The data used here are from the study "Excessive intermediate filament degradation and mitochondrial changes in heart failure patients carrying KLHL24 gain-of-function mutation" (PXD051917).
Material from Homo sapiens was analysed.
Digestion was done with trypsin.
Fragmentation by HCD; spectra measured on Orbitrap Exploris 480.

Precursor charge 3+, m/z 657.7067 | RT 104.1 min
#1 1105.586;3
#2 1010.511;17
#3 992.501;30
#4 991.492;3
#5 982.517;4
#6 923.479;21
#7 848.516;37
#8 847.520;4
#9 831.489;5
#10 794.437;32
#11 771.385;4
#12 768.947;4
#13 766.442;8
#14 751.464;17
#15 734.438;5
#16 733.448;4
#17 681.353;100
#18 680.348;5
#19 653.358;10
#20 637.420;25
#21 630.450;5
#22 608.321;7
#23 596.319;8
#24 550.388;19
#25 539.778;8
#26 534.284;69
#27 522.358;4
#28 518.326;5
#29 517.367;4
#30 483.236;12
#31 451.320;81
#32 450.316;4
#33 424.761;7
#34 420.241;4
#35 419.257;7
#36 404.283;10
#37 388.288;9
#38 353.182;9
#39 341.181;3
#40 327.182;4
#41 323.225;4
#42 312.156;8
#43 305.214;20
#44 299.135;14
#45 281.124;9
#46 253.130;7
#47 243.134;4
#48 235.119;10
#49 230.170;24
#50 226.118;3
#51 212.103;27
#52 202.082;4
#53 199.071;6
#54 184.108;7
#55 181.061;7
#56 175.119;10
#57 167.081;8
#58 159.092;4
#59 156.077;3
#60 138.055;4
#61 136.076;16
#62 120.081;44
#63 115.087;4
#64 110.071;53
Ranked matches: {"[TMTpro]-NDFIESLPNSVK[TMTpro]": "99%"}
Intensity explained: 69%; Bonds covered: 11 of 11; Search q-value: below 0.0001; Precursor neutral mass: 1970.098 Da; Order not shown by the fragments: none
Labelled peaks: imm(F) 120.081, PN-CO internal 184.108, NS internal 202.082, PN internal 212.103, IE internal 243.134, PNS-H2O internal 281.124, PNS internal 299.135, cleaved tag 305.214, b1+ 419.257, y5++ 424.761, y1+ 451.320, b2+ 534.284, y2+ 550.388, y3+ 637.420, a3+ 653.358, b3+ 681.353, y4-H2O+ 733.448, y4-NH3+ 734.438, y4+ 751.464, a4+ 766.442, b4+ 794.437, y5-NH3+ 831.489, y5+ 848.516, b5+ 923.479, a6+ 982.517, b6-H2O+ 992.501, b6+ 1010.511, b7-H2O+ 1105.586